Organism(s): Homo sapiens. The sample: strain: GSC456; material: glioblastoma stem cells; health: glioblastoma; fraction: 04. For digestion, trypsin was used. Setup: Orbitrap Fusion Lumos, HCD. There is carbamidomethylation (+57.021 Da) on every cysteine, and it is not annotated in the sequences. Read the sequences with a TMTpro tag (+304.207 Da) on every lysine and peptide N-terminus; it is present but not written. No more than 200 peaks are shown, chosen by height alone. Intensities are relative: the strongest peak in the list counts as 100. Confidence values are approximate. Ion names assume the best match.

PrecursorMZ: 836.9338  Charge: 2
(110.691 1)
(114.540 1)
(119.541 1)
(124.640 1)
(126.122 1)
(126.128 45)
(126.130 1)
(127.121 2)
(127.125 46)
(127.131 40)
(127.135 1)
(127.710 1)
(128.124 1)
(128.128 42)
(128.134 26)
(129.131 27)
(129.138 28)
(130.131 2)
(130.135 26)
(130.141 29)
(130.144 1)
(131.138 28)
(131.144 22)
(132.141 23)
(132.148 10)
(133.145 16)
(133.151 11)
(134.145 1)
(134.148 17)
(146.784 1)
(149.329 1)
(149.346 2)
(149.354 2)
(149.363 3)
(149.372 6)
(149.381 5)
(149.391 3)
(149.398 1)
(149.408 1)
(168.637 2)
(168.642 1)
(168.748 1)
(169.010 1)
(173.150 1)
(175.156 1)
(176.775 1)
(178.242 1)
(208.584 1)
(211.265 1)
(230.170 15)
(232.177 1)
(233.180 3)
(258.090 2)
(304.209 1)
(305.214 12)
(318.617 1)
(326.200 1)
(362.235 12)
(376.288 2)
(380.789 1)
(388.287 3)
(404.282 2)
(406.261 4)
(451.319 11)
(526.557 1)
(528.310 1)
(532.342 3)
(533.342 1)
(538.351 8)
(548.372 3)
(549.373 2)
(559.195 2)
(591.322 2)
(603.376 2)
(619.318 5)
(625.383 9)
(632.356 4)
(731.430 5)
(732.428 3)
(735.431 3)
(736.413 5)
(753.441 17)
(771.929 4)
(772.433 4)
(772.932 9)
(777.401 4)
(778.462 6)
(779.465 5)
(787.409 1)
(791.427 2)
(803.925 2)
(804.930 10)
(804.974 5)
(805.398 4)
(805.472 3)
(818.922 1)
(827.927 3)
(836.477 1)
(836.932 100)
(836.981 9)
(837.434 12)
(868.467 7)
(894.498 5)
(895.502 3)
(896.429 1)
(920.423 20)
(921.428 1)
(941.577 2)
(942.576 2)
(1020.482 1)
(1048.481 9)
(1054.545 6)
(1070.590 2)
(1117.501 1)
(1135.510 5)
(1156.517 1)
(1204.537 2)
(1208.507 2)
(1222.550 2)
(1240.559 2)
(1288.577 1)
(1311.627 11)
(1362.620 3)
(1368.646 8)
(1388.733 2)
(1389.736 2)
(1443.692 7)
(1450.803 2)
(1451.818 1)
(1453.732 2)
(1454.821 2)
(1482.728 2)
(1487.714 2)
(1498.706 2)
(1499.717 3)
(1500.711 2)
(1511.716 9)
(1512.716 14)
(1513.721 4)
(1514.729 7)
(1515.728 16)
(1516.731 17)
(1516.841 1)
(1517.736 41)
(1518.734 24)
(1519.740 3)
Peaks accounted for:
126.12 tag reporter
126.13 tag reporter
126.13 tag reporter
127.12 tag reporter
127.13 tag reporter
127.13 tag reporter
127.14 tag reporter
128.12 tag reporter
128.13 tag reporter
128.13 tag reporter
129.13 tag reporter
129.14 tag reporter
130.13 tag reporter
130.14 tag reporter
130.14 tag reporter
130.14 tag reporter
131.14 tag reporter
131.14 tag reporter
132.14 tag reporter
132.15 tag reporter
133.15 tag reporter
133.15 tag reporter
134.15 tag reporter
134.15 tag reporter
305.21 tag ion
362.24 b1
451.32 y1
538.35 y2
559.20 internal-PCWD
591.32 a3
619.32 b3
625.38 y3
735.43 y4-H2O
736.41 y4-NH3
753.44 y4
777.40 a4
805.40 b4
827.93 p-H2O²⁺
836.93 p²⁺
837.43 p²⁺ iso1
868.47 y5
920.42 b5
921.43 b5 iso1
1020.48 a6
1048.48 b6
1054.55 y6
1117.50 b7-H2O
1135.51 b7
1204.54 b8-H2O
1222.55 b8
1311.63 y8
Peptide call: GPCWDQSSK
Probability correct: 99%
Chemical formula: C60[13C]14H115N15[15N]4O22S; Error: -0.3 ppm; Matched intensity: 67%; Bonds covered: 7 of 8; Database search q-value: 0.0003; From protein: PIN2/TERF1-interacting telomerase inhibitor 1 (PINX1, Q96BK5); Position in protein: 263-271; Organism: Homo sapiens; Neutral mass: 1671.853 Da; Stretches of unproven order: P2-C3